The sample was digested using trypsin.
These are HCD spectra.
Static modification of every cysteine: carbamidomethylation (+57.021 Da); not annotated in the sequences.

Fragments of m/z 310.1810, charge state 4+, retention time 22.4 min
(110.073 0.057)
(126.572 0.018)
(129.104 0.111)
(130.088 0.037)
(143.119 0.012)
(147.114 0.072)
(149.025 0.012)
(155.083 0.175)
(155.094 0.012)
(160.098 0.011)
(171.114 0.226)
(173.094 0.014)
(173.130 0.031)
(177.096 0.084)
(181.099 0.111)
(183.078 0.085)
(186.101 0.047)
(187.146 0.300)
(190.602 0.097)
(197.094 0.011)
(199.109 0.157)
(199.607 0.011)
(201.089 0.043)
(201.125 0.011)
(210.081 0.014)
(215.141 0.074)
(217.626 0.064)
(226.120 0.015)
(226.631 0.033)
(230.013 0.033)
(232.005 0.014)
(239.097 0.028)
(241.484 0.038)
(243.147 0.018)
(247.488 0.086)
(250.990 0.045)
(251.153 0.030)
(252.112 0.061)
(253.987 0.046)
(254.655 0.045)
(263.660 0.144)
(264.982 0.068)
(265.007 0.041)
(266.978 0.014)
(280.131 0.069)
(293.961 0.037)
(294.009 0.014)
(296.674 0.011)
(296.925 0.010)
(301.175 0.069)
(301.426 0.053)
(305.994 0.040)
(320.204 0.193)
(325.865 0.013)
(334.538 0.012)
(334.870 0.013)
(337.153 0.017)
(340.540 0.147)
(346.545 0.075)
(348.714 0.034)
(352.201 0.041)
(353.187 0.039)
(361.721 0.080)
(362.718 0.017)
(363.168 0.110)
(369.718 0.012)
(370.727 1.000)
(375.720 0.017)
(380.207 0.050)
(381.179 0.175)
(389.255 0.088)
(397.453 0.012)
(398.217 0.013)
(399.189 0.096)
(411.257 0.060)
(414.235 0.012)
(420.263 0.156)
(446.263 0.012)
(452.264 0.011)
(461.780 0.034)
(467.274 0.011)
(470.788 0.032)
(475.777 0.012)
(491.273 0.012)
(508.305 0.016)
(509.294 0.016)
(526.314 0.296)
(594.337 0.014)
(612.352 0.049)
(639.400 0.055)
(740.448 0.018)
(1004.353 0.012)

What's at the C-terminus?
K = lysine.

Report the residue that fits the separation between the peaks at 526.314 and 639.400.
The spacing comes out at 113.086. That corresponds to leucine or isoleucine (L/I), residue mass 113.084.

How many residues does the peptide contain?
Peptide length = 11 residues.

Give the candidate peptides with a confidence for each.
EAPTVTLHNKK (confidence 99%)

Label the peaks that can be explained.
[(110.073, "imm H"), (129.104, "y1-18"), (130.088, "y1-17"), (147.114, "y1"), (171.114, "int. PT-28"), (173.094, "a2"), (173.130, "int. TV-28"), (181.099, "int. PT-18"), (183.078, "b2-18"), (187.146, "int. TL-28"), (199.109, "int. PT"), (201.089, "b2"), (201.125, "int. TV"), (215.141, "int. TL"), (243.147, "int. NK"), (247.488, "y6^3+"), (251.153, "int. LH"), (252.112, "int. HN"), (263.660, "y4^2+"), (280.131, "b3-18"), (320.204, "y5^2+"), (346.545, "y9^3+"), (352.201, "int. TLH"), (361.721, "y6-18^2+"), (370.727, "y6^2+"), (380.207, "int. HNK"), (381.179, "b4-18"), (389.255, "y3"), (399.189, "b4"), (411.257, "y7-18^2+"), (420.263, "y7^2+"), (461.780, "y8-18^2+"), (470.788, "y8^2+"), (508.305, "y4-18"), (526.314, "y4"), (639.400, "y5"), (740.448, "y6")]

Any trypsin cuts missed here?
Missed cleavage count: 1; located after K10.